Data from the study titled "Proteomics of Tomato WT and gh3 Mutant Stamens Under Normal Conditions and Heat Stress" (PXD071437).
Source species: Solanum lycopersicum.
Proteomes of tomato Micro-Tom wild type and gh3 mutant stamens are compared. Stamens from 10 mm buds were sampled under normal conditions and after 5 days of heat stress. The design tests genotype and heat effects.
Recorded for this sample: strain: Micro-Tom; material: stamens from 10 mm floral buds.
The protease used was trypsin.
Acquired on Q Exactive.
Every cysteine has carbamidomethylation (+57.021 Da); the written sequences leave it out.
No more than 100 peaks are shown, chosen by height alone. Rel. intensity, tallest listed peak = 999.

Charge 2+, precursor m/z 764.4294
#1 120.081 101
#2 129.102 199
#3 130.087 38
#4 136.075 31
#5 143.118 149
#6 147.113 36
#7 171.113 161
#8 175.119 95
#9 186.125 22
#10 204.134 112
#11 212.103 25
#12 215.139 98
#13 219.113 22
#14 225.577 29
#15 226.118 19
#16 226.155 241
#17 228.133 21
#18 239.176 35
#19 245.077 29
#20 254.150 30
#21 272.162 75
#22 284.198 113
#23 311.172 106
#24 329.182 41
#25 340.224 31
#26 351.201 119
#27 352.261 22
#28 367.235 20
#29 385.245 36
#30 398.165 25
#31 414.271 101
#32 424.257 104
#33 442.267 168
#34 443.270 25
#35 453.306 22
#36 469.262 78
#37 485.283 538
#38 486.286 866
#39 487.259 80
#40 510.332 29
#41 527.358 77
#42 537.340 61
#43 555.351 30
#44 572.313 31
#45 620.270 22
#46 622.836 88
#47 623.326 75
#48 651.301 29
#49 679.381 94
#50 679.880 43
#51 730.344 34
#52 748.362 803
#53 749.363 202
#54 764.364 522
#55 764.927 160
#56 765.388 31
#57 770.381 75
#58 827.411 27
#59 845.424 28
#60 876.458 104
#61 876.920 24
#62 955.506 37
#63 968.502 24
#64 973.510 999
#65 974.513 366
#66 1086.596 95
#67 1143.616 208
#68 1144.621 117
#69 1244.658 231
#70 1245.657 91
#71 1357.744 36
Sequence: GILTGLPKPGGGEFGK, probability 0.99
PTMs: none; Chemical formula: C70H114N18O20; Calculated monoisotopic mass: 1526.8457 Da; Share of listed intensity explained: 65%; Bonds covered: 10 of 15; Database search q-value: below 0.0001; From protein: Aconitate hydratase (LOC101254008, A0A3Q7HBK4); Residues: 106-121
Peak assignments: immonium F at 120.081, y1-H2O at 129.102, y1-NH3 at 130.087, a2 at 143.118, y1 at 147.113, b2 at 171.113, y2-H2O at 186.125, y2 at 204.134, int(PGG) at 212.103, int(LT) at 215.139, int(PK) at 226.155, int(LTG-H2O) at 254.150, int(LTG) at 272.162, b3 at 284.198, y3 at 351.201, b4-H2O at 367.235, b4 at 385.245, int(PGGGE) at 398.165, a5 at 414.271, b5-H2O at 424.257, b5 at 442.267, b5 isotope at 443.270, y10++ at 487.259, a6 at 527.358, b6-H2O at 537.340, b6 at 555.351, y12++ at 572.313, y13++ at 622.836, y14++ at 679.381, y14++ isotope at 679.880, y8 at 748.362, y8 isotope at 749.363, y9 at 876.458, y10-H2O at 955.506, y10 at 973.510, y10 isotope at 974.513, y11 at 1086.596, y12 at 1143.616, y12 isotope at 1144.621, y13 at 1244.658, y13 isotope at 1245.657, y14 at 1357.744